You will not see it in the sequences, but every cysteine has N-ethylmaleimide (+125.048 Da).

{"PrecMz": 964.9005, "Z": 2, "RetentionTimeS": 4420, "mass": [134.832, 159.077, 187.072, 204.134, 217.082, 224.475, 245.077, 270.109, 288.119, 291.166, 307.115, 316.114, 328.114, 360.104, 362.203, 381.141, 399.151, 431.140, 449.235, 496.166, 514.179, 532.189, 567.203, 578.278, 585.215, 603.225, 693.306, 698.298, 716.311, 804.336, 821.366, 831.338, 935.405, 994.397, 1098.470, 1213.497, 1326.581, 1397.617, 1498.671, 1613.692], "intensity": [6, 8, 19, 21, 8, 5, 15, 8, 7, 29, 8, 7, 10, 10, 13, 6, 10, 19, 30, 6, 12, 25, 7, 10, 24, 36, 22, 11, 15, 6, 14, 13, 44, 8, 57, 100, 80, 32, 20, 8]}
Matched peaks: 159.077 -> a2, 187.072 -> b2, 204.134 -> y2, 217.082 -> internal-DT, 245.077 -> internal-DE, 288.119 -> a3, 291.166 -> y3, 316.114 -> b3, 360.104 -> internal-DED, 362.203 -> y4, 431.140 -> b4, 449.235 -> y5, 514.179 -> b5-H2O, 532.189 -> b5, 578.278 -> y6, 585.215 -> b6-H2O, 603.225 -> b6, 693.306 -> y7, 698.298 -> b7-H2O, 716.311 -> b7, 804.336 -> y8-NH3, 821.366 -> y8, 831.338 -> b8, 935.405 -> y9, 994.397 -> b9, 1098.470 -> y10, 1213.497 -> y11, 1326.581 -> y12, 1397.617 -> y13, 1498.671 -> y14, 1613.692 -> y15
Candidates, best first:
  ADEDTALDYNQDESASGK [99%]
Modifications: none; Chemical formula: C77H117N21O37; Theoretical neutral mass: 1927.7919 Da; Share of listed intensity explained: 91%; Backbone bonds with an ion: 15 of 17; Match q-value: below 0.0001; Protein: Kazachoc, isoform D (kcc, Q8MLQ5); Protein positions: 10-27; Protein's organism: Drosophila melanogaster; Neutral mass: 1927.786 Da

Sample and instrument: The sample originates from Drosophila melanogaster. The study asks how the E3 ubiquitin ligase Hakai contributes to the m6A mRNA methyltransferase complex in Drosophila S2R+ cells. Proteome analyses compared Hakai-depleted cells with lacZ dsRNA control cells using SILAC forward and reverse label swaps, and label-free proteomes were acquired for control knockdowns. The proteins were cleaved with trypsin. Fragmentation: HCD; instrument: Q Exactive Plus.